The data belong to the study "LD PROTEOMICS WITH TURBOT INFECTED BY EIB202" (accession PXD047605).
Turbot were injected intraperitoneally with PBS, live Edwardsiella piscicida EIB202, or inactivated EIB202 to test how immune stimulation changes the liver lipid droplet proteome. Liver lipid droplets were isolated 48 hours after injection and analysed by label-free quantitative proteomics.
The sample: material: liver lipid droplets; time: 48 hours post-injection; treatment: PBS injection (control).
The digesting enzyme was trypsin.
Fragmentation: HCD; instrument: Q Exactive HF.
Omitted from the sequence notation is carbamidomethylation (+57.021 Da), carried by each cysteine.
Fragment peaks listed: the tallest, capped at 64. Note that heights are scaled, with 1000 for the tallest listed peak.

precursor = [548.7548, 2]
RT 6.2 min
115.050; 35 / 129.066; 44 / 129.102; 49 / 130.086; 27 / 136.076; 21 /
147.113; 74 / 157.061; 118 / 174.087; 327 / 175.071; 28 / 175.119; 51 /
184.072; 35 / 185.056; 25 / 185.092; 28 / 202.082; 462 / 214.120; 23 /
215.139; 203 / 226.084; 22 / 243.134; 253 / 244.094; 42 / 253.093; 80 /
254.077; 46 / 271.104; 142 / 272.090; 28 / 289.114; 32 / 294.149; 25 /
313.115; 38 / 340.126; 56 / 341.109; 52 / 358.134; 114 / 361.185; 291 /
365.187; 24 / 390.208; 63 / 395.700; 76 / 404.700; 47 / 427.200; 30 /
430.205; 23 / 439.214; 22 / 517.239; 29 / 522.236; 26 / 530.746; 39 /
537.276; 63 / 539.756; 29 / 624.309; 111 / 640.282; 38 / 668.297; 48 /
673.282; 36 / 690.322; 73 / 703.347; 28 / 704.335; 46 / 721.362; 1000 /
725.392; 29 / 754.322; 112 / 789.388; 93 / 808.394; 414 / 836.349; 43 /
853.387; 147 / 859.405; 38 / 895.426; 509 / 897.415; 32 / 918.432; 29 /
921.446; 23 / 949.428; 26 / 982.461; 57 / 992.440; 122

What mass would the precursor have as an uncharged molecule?
That works out to 1095.495 Da: (m/z − 1.00728) × 2.

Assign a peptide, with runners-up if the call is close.
NSSSPSFSQR
Estimated probability: 99%

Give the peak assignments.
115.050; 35 [?] / 129.066; 44 [?] / 129.102; 49 [?] / 130.086; 27 [?] / 136.076; 21 [?] /
147.113; 74 [?] / 157.061; 118 [internal SS-H2O] / 174.087; 327 [a_2] / 175.071; 28 [internal SS] / 175.119; 51 [y_1] /
184.072; 35 [b_2-H2O] / 185.056; 25 [b_2-NH3] / 185.092; 28 [internal SP] / 202.082; 462 [b_2] / 214.120; 23 [?] /
215.139; 203 [?] / 226.084; 22 [?] / 243.134; 253 [?] / 244.094; 42 [?] / 253.093; 80 [?] /
254.077; 46 [?] / 271.104; 142 [b_3-H2O] / 272.090; 28 [b_3-NH3] / 289.114; 32 [b_3] / 294.149; 25 [?] /
313.115; 38 [?] / 340.126; 56 [?] / 341.109; 52 [?] / 358.134; 114 [b_4-H2O] / 361.185; 291 [y_6 2+] /
365.187; 24 [?] / 390.208; 63 [y_3] / 395.700; 76 [y_7-H2O 2+] / 404.700; 47 [y_7 2+] / 427.200; 30 [?] /
430.205; 23 [?] / 439.214; 22 [y_8-H2O 2+] / 517.239; 29 [?] / 522.236; 26 [?] / 530.746; 39 [?] /
537.276; 63 [y_4] / 539.756; 29 [?] / 624.309; 111 [y_5] / 640.282; 38 [?] / 668.297; 48 [?] /
673.282; 36 [?] / 690.322; 73 [?] / 703.347; 28 [y_6-H2O] / 704.335; 46 [y_6-NH3] / 721.362; 1000 [y_6] /
725.392; 29 [?] / 754.322; 112 [?] / 789.388; 93 [?] / 808.394; 414 [y_7] / 836.349; 43 [?] /
853.387; 147 [?] / 859.405; 38 [?] / 895.426; 509 [y_8] / 897.415; 32 [?] / 918.432; 29 [?] /
921.446; 23 [?] / 949.428; 26 [?] / 982.461; 57 [y_9] / 992.440; 122 [?]

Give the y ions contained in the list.
y1, y3, y4, y5, y6, y7, y8 and y9.

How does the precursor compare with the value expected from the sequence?
Calculated m/z 548.7545 implies an error of +0.5 ppm.

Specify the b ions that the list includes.
b2 and b3.

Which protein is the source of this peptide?
Copine-3 (LOC118308728, A0A8D3CIM0), residues 649 to 658; number of other genes with the same peptide: 2.